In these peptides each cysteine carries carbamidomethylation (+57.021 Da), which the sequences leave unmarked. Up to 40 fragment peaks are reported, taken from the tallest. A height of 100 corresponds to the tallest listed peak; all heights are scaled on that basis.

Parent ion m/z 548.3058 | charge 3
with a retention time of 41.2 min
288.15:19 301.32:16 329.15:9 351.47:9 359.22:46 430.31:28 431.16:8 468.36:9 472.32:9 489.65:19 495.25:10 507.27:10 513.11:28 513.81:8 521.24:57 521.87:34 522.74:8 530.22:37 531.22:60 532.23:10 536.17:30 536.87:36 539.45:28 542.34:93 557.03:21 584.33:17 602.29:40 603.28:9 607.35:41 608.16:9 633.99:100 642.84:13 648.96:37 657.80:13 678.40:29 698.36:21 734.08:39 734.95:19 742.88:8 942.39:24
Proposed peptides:
1. ASAVEEIEIVATAALR: almost certain, 99%
Modified residues: none
Molecular formula: C71H123N19O25
Monoisotopic mass: 1641.8938 Da
Intensity explained: 63%
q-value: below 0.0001
Measured neutral mass: 1641.896 Da
Order not fixed by the main ion series: A1-S2, A3-V4, E5-I7, E8-I9, L15-R16
Fragment matches: {"288.15": "y2", "329.15": "b4", "359.22": "y3", "430.31": "y4", "431.16": "y4 isotope", "472.32": "y9++", "521.24": "b10++", "531.22": "y5", "532.23": "y5 isotope", "542.34": "p-H2O+++", "557.03": "b11++", "584.33": "y6-H2O or y11-H2O++", "602.29": "y6", "603.28": "y6 isotope", "607.35": "b12++", "633.99": "b13-H2O++", "642.84": "b13++", "657.80": "y12++", "678.40": "b14++", "698.36": "y13-H2O++", "742.88": "y14++", "942.39": "b9"}

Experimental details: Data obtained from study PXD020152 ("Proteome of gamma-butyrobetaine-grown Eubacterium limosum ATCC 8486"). Material from Eubacterium limosum was analysed. Recorded for this sample: strain: ATCC 8486; genome: CP019962.1; material: cells; treatment: gamma-butyrobetaine as growth substrate; dose: 50 mM; medium: defined anaerobic low salt medium. Proteins were digested with trypsin. MS used: Orbitrap Fusion. Fragment masses are of low resolution, good to about 0.5 m/z.